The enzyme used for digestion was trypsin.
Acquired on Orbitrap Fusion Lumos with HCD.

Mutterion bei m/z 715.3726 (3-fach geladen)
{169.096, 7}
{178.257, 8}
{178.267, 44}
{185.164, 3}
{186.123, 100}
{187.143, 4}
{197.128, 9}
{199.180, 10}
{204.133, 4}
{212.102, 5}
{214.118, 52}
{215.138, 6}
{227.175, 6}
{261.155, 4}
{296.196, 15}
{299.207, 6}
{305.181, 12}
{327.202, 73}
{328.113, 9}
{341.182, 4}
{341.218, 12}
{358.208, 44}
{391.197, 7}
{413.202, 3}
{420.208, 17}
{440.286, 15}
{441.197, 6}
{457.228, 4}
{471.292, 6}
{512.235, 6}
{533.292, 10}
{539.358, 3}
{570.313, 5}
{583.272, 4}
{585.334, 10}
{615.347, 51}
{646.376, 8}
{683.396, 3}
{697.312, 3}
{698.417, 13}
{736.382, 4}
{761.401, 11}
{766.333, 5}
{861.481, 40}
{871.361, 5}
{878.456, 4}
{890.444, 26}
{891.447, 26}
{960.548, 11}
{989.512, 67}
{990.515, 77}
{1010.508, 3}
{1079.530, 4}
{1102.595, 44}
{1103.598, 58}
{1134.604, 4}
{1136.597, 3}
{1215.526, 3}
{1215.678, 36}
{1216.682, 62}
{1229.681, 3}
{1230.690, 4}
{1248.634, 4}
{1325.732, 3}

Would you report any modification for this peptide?
Yes. Modification(s): propionamide on C11.

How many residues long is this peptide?
19 residues.

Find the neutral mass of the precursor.
The calculation (m/z − 1.00728) × 3 returns 2143.096 Da.

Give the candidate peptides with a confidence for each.
LTVPDDIAANC[Propionamide]VYLNIPNK
Certainty: 0.90
Alternatives: -

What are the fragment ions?
  261.155 y2
  358.208 y3
  471.292 y4
  585.334 y5
  698.417 y6
  861.481 y7
  960.548 y8
  1134.604 y9
  1248.634 y10
  215.138 b2
  1010.508 b10
  341.182 y3-NH3
  197.128 b2-H2O
  296.196 b3-H2O
  736.382 b7-H2O
  878.456 b9-H2O
  187.143 a2